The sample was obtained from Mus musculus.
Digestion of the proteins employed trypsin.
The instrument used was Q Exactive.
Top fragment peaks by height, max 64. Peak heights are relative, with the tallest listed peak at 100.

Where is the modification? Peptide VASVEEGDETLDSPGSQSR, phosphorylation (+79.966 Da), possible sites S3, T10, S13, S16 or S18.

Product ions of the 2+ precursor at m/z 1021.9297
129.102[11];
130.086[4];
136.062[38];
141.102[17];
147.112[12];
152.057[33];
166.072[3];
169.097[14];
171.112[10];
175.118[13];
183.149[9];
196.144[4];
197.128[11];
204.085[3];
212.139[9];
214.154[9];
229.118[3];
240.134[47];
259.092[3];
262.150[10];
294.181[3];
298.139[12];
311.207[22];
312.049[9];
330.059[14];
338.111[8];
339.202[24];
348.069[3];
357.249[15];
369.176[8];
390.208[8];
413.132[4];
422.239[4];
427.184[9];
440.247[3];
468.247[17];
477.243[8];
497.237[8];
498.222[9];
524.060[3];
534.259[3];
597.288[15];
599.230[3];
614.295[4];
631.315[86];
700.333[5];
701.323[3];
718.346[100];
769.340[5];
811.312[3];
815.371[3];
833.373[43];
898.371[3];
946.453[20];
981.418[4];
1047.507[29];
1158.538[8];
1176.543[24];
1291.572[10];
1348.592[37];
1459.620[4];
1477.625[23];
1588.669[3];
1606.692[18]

y(10) at 1047.507, y(11) at 1176.543 and y(13) at 1348.592 can be explained by S3 but not by T10. Looking at y(7) at 718.346, y(8) at 833.373 and y(13) at 1348.592, the match is with S3, not with S13. y(6) at 631.315, y(7) at 718.346 and y(8) at 833.373: consistent with S3, not with S16. With the modification at S3, the peptide reads VAS(ph)VEEGDETLDSPGSQSR.

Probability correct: 0.99
Annotation: 718.346 = y(7); 631.315 = y(6); 240.134 = b(3)-H3PO4; 833.373 = y(8); 1348.592 = y(13); 1047.507 = y(10); 339.202 = b(4)-H3PO4; 1176.543 = y(11); 1477.625 = y(14); 946.453 = y(9); 1606.692 = y(15); 468.247 = b(5)-H3PO4; 597.288 = b(6)-H3PO4; 175.118 = y(1); 171.112 = b(2); 262.150 = y(2); 1291.572 = y(12); 390.208 = y(3); 1158.538 = y(11)-H2O; 338.111 = b(3); 477.243 = y(4); 700.333 = y(7)-H2O; 769.340 = b(8)-H3PO4; 1459.620 = y(14)-H2O; 898.371 = b(9)-H3PO4; 259.092 = internal EE; 1588.669 = y(15)-H2O; 701.323 = y(7)-NH3; 229.118 = internal VE; 534.259 = y(5)